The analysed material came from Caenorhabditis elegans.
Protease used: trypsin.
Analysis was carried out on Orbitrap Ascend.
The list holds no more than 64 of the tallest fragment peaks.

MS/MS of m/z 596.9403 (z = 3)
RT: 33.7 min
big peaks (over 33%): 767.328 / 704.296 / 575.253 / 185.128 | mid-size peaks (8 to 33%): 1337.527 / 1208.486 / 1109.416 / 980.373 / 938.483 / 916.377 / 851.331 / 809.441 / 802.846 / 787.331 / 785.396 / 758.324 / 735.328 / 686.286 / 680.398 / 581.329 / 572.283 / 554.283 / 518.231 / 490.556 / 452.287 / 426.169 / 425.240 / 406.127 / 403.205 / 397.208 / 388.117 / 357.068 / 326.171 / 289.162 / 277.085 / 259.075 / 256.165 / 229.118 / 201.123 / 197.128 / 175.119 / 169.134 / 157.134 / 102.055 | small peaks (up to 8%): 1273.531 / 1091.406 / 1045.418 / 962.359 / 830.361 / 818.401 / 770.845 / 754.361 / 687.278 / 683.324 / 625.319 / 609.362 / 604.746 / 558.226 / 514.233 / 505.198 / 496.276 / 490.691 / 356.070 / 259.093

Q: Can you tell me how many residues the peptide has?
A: Number of residues: 16.

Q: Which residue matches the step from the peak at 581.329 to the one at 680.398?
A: The gap amounts to 99.069; the matching residue is valine (V) at residue mass 99.068.

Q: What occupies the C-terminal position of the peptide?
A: R, arginine.

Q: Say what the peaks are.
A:
  175.12 y1
  289.16 y2
  403.21 y3
  518.23 y4
  575.25 y5
  704.30 y6
  851.33 y7
  426.17 y7++
  980.37 y8
  490.69 y8++
  1109.42 y9
  1208.49 y10
  604.75 y10++
  1337.53 y11
  767.33 y13++
  802.85 y14++
  185.13 b2
  256.17 b3
  452.29 b5
  581.33 b6
  680.40 b7
  809.44 b8
  938.48 b9
  558.23 y5-NH3
  686.29 y6-H2O
  787.33 y7-CH4SO
  916.38 y8-CH4SO
  962.36 y8-H2O
  1045.42 y9-CH4SO
  1091.41 y9-H2O
  1273.53 y11-CH4SO
  735.33 y13-CH4SO++
  758.32 y13-H2O++
  770.85 y14-CH4SO++
  157.13 a2
  169.13 internal PV-CO
  197.13 internal PV
  201.12 internal VE-CO
  229.12 internal VE
  259.08 internal EM[+15.9949]-H2O
  259.09 internal EE
  277.09 internal EM[+15.9949]
  326.17 internal PVE
  388.12 internal EEM[+15.9949]-H2O
  397.21 internal APVE
  406.13 internal EEM[+15.9949]
  425.24 internal PVEV
  505.20 internal VEEM[+15.9949]
  554.28 internal PVEVE
  683.32 internal PVEVEE
  102.06 imm E

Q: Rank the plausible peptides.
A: LAAPVEVEEM[+15.9949]EGDNNR, secure

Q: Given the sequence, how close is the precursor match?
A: The mass error is -0.3 ppm, as the calculated m/z is 596.9405.